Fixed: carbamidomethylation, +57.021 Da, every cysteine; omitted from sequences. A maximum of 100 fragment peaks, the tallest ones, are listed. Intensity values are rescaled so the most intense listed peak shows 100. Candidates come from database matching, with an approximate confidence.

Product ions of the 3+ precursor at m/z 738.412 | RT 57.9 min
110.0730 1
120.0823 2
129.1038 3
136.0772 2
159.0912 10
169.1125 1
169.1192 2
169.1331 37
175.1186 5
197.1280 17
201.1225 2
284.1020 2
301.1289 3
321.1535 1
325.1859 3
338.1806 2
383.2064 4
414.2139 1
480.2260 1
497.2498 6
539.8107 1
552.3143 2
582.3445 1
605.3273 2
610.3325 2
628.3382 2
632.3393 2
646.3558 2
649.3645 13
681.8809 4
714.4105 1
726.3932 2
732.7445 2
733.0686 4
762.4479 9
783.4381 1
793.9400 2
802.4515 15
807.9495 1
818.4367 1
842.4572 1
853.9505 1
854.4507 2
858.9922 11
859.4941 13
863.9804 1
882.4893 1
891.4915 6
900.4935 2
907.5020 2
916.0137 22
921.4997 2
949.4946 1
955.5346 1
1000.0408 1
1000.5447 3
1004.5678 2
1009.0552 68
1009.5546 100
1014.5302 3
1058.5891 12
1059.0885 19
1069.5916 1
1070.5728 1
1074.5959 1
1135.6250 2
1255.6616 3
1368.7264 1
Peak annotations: Imm-Y at 136.0772 | Imm-W at 159.0912 | a2 at 169.1331 | y1 at 175.1186 | b2 at 197.1280 | int(WN) at 301.1289 | y2-NH3 at 321.1535 | y5++ at 325.1859 | y2 at 338.1806 | b3 at 383.2064 | int(WNI) at 414.2139 | b4-NH3 at 480.2260 | b4 at 497.2498 | b9++ at 539.8107 | y4 at 552.3143 | b10++ at 605.3273 | b5 at 610.3325 | y5-NH3 at 632.3393 | y10++ at 646.3558 | y5 at 649.3645 | y11++ at 681.8809 | b12++ at 726.3932 | y6 at 762.4479 | y13-NH3++ at 793.9400 | y13++ at 802.4515 | y14++ at 858.9922 | y14++ M+1 at 859.4941 | y7 at 891.4915 | y15-NH3++ at 907.5020 | y15++ at 916.0137 | y16-H2O++ at 1000.0408 | y16-NH3++ at 1000.5447 | y8 at 1004.5678 | y16++ at 1009.0552 | y16++ M+1 at 1009.5546 | y17++ at 1058.5891 | y17++ M+1 at 1059.0885 | y9 at 1135.6250
Leading candidate: PVWNIQIARMLELPTIYR (99%)
PTMs: none | Molecular formula: C103H165N27O25S | Calculated mass: 2212.2191 Da | Source protein: CST complex subunit STN1 (STN1, Q9H668) | Protein positions: 158-175

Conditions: Organism of origin: Homo sapiens. How were the ions fragmented? By HCD.